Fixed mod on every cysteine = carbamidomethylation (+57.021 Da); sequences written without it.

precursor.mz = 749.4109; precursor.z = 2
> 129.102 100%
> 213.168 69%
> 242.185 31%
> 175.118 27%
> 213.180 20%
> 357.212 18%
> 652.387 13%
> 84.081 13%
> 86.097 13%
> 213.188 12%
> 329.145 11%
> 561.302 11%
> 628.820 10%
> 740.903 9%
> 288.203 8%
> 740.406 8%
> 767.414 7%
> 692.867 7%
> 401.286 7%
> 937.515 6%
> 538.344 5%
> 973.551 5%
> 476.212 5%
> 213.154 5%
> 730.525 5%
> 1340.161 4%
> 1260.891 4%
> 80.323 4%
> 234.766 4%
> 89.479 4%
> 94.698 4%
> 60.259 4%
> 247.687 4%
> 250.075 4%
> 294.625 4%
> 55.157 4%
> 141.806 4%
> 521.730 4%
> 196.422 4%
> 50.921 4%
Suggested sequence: IKDGFGLDNHLLR (very high, 99%)
Mods: none | Bond coverage: 10 of 12 | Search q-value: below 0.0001 | Species: Cryptococcus neoformans | Residues the ladder does not order: G4-F5, G6-L7
Matched peaks:
m/z 242.185: b2
m/z 175.118: y1
m/z 357.212: b3
m/z 652.387: y5
m/z 84.081: Imm-K-NH3
m/z 86.097: Imm-L/I
m/z 561.302: b5
m/z 628.820: y11^2
m/z 740.903: parent-NH3^2
m/z 288.203: y2
m/z 740.406: parent-H2O^2
m/z 767.414: y6
m/z 692.867: y12^2
m/z 401.286: y3
m/z 937.515: y8
m/z 538.344: y4

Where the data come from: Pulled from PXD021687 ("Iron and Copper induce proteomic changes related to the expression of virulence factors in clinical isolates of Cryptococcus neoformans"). The origin of the sample is Cryptococcus neoformans VNI. Conditions of this sample: strain: clinical isolate 2807 (VNI); material: cytoplasmic protein extract of yeast cells; medium: minimal medium. Cleavage enzyme: trypsin. Data acquired on Q Exactive HF.